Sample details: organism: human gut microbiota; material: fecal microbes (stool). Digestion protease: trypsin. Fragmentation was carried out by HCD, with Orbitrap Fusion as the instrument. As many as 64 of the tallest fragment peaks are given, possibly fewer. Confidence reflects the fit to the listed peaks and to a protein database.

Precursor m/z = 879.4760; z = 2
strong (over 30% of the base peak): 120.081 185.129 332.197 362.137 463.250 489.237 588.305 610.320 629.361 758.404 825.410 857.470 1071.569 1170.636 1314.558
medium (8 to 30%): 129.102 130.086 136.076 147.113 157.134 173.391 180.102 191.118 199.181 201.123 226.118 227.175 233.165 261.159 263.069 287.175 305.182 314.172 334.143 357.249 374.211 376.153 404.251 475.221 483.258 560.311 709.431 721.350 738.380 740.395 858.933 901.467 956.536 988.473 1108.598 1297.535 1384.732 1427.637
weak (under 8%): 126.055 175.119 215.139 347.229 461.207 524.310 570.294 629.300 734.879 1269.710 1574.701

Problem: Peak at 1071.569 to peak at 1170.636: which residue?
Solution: They sit 99.067 apart, and that matches valine (V) (residue mass 99.068).

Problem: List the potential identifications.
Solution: LLM[Oxidation]DVVDVVEPQGSLK
Probability correct: 90%
Also possible: none close

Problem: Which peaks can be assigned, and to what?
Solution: y(1) at 147.113, y(3) at 347.229, y(4) at 404.251, y(6) at 629.361, y(7) at 758.404, y(8) at 857.470, y(9) at 956.536, y(10) at 1071.569, y(11) at 1170.636, y(12) at 1269.710, y(13) at 1384.732, b(2) at 227.175, b(3) at 374.211, b(4) at 489.237, b(5) at 588.305, b(8) at 901.467, y(1)-H2O at 129.102, y(1)-NH3 at 130.086, y(7)-H2O at 740.395, b(5)-CH4SO at 524.310, b(5)-H2O at 570.294, a(2) at 199.181, a(5) at 560.311, internal SL at 201.123, internal PQ at 226.118, internal M[Oxidation]D at 263.069, internal DVV at 314.172, internal M[Oxidation]DV at 362.137, internal LM[Oxidation]D at 376.153, internal M[Oxidation]DVV at 461.207, internal LM[Oxidation]DV at 475.221, internal PQGSL at 483.258

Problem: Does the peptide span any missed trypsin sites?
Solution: None present.